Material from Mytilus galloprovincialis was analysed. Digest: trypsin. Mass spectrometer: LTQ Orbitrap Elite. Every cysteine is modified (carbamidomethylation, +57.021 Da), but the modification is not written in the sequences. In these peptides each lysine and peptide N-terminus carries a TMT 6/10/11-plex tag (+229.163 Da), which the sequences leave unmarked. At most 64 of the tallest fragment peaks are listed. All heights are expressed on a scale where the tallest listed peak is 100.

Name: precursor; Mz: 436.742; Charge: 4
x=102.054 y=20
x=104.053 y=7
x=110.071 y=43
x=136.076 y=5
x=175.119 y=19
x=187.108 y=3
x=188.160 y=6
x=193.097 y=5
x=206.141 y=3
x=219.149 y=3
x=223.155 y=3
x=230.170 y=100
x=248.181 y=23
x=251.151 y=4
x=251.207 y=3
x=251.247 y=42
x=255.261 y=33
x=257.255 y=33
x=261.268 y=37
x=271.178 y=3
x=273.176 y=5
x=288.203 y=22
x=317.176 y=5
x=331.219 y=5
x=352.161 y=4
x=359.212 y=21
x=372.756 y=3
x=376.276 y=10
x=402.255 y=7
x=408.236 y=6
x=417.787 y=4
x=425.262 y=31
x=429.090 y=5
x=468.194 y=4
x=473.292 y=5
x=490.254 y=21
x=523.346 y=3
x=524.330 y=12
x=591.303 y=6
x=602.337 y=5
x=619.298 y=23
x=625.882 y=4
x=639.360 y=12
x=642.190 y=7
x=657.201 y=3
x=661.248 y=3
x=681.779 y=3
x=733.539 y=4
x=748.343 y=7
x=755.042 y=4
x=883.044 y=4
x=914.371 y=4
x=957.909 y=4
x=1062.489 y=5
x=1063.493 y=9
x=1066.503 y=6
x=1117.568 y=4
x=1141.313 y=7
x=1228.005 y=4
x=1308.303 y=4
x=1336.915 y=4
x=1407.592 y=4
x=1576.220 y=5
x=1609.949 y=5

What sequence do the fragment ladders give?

In neutral form, the 4+ precursor at m/z 436.742 has a mass of 1742.939 Da.

y ladder (C-terminus first), start = water + proton (19.018):
y1 175.119: +156.101 = R
y2 288.203: +113.084 = L/I
y3 425.262: +137.059 = H
y4 524.330: +99.068 = V
y5 639.360: +115.030 = D
MH+ minus the last y ion: 1104.59 = a gap, not read here

Stepping through the b ions from the N-terminus, beginning from a proton (1.007):
b1 359.212: +358.205 = E with the terminal +229.16
b2 490.254: +131.042 = M
b3 619.298: +129.044 = E
b4 748.343: +129.045 = E

Between the cleavages of b 748.343 and y 639.360, by the precursor mass: 357.25 = K(+229.16)

Spectrum assigned to EMEEKDVHIR (calc. 1742.939 Da). Telling L from I takes more than these masses.

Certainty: 0.99
What each peak is:
102.054	imm(E)
104.053	imm(M)
110.071	imm(H)
175.119	y1
230.170	tag ion
271.178	y2-NH3
288.203	y2
331.219	a1
352.161	int. DVH
359.212	b1
408.236	y3-NH3
425.262	y3
490.254	b2
524.330	y4
591.303	a3
602.337	int. EKD
619.298	b3
639.360	y5
748.343	b4